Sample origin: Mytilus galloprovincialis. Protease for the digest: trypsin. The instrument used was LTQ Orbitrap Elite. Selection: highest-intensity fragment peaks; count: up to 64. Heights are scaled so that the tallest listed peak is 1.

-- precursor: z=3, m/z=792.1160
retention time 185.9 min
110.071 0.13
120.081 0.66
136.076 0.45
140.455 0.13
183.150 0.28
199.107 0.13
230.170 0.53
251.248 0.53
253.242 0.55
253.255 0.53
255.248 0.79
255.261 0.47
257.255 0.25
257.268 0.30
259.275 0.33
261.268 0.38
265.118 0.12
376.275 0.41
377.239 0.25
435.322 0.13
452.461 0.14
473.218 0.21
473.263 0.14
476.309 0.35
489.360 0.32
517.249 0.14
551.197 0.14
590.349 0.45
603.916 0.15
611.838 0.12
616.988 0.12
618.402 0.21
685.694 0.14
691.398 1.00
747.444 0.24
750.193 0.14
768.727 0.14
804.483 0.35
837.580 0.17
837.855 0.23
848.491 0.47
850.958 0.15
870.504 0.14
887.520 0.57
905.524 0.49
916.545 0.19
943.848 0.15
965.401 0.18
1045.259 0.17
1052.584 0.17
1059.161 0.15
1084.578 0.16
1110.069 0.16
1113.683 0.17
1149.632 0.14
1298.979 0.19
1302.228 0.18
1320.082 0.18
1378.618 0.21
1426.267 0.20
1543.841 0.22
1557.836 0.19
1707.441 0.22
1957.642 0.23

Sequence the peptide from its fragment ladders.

The precursor sits at m/z 792.1160 with charge 3+, so the neutral mass is 2373.326 Da.

Stepping through the y ions from the C-terminus, beginning from water plus a proton (19.018):
y1 376.275: +357.257 = K(+229.16)
y2 489.360: +113.085 = L/I
y3 618.402: +129.042 = E
y4 747.444: +129.042 = E
y5 848.491: +101.047 = T
Remaining mass between the last y ion and MH+: 1525.84 = a gap (residues unknown)

b series, read from the N-terminus, starting from a proton (1.007):
b1 377.239: +376.232 = F with the terminal +229.16
b2 476.309: +99.070 = V
b3 590.349: +114.040 = N
b4 691.398: +101.049 = T
b5 804.483: +113.085 = L/I
b6 905.524: +101.041 = T

Between the cleavages of b 905.524 and y 848.491, by the precursor mass: 621.33 = a gap (residues unknown)

The steps fix [TMT6plex]-FVNTLT[621.33 Da]TEELK[TMT6plex], where a mass stands for residues that they leave open. L is written for L/I.

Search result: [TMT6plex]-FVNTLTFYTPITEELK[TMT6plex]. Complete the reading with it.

FYTPI accounts for the 621.33 gap (calc. 621.316).
Calculated mass 2373.324 Da; observed 2373.326 Da.

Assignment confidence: 0.99
Peak assignments:
b4 691.398
F immonium 120.081
b6-H2O 887.520
cleaved tag 230.170
b6 905.524
y5 848.491
Y immonium 136.076
b3 590.349
y1 376.275
b2 476.309
b5 804.483
y2 489.360
b1 377.239
y4 747.444
y3 618.402